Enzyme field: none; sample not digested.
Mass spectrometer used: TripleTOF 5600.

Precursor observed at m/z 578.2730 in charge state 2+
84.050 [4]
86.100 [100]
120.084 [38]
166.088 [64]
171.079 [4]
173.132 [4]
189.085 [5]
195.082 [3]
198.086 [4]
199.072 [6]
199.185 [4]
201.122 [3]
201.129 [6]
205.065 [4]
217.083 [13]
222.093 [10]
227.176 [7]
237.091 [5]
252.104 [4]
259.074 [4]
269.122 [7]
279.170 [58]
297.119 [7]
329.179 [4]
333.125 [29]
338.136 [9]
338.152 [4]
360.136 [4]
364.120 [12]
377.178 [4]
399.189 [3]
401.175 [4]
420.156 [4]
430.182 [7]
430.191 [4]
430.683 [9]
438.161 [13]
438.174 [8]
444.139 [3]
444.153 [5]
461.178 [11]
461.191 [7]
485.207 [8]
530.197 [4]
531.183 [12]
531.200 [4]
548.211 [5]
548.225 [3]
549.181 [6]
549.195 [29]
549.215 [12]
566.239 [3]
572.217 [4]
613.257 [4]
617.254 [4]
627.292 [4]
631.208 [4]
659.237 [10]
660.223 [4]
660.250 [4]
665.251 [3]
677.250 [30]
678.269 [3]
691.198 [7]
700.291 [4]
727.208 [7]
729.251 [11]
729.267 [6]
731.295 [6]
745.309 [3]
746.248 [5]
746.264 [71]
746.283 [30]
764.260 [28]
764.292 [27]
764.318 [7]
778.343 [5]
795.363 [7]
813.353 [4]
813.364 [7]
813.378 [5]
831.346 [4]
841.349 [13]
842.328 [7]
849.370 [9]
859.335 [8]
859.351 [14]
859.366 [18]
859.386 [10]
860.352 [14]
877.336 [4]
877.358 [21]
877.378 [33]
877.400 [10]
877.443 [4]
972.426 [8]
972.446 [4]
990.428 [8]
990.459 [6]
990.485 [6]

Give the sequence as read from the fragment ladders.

Precursor at m/z 578.2730 and 2+, hence neutral mass 1154.531 Da.

b series, N-terminal residue first, counted from a proton (1.007):
b2 217.083: +216.076 = possibly C + L/I, or D + T, or E + S (order not shown)
b3 364.120: +147.037 = M(+15.99)
b5 549.195: +185.075 = possibly A + N, or G + Q (order not shown)
b6 677.250: +128.055 = Q
b7 764.292: +87.042 = S
b8 877.378: +113.086 = L/I
b9 990.459: +113.081 = L/I
Subtracting water and the last b ion from MH+: 147.07 = F

Partial sequence: [216.076 Da]M[+15.9949][185.075 Da]QSLLF. Each L may be isoleucine.

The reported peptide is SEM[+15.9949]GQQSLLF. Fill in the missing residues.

216.076 = SE (calculated 216.075)
185.075 = GQ (calculated 185.080)
The peptide's calculated mass is 1154.528 Da.

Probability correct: 99%
Matched peaks: 166.09 y1, 279.17 y2, 217.08 b2, 364.12 b3, 549.20 b5, 677.25 b6, 764.29 b7, 877.38 b8, 990.46 b9, 199.07 b2-H2O, 485.21 b5-CH4SO, 531.18 b5-H2O, 613.26 b6-CH4SO, 660.22 b6-NH3, 700.29 b7-CH4SO, 746.28 b7-H2O, 813.38 b8-CH4SO, 859.37 b8-H2O, 860.35 b8-NH3, 972.45 b9-H2O, 189.09 a2, 849.37 a8, 329.18 internal-QSL, 333.13 internal-M[+15.9949]GQ, 401.18 internal-GQQS, 461.18 internal-M[+15.9949]GQQ, 120.08 Imm-F